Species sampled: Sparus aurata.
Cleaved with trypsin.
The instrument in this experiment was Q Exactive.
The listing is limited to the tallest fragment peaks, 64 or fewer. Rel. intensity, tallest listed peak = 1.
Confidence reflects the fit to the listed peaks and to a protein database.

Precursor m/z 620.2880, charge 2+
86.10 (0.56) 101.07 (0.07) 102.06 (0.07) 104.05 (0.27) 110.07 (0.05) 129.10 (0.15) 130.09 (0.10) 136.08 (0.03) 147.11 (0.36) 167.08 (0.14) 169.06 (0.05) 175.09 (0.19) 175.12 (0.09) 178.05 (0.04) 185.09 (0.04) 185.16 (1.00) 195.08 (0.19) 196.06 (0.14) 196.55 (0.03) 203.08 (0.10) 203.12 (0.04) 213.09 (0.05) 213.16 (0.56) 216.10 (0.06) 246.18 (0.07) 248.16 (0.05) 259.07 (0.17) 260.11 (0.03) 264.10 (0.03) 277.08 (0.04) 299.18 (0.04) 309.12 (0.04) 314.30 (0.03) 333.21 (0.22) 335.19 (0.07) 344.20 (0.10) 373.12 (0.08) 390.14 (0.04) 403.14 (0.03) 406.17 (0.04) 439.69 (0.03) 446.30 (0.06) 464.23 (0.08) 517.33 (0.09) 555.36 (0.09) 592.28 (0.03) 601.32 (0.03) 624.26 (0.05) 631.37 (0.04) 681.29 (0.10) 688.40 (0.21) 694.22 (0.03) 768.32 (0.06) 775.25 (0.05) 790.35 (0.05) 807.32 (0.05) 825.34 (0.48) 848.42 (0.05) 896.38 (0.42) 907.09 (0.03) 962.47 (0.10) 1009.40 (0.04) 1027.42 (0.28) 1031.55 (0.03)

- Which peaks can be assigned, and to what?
  147.11 y1
248.16 y2
335.19 y3
464.23 y4
624.26 y5
681.29 y6
768.32 y7
825.34 y8
896.38 y9
1027.42 y10
213.16 b2
344.20 b3
129.10 y1-H2O
130.09 y1-NH3
807.32 y8-H2O
439.69 y9-H2O++
1009.40 y10-H2O
185.16 a2
175.09 internal MA-CO
203.08 internal MA
216.10 internal AGS
260.11 internal MAG
86.10 L/I immonium
102.06 E immonium
104.05 M immonium

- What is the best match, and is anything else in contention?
  LVMAGSGC(cam)ESTK - 99%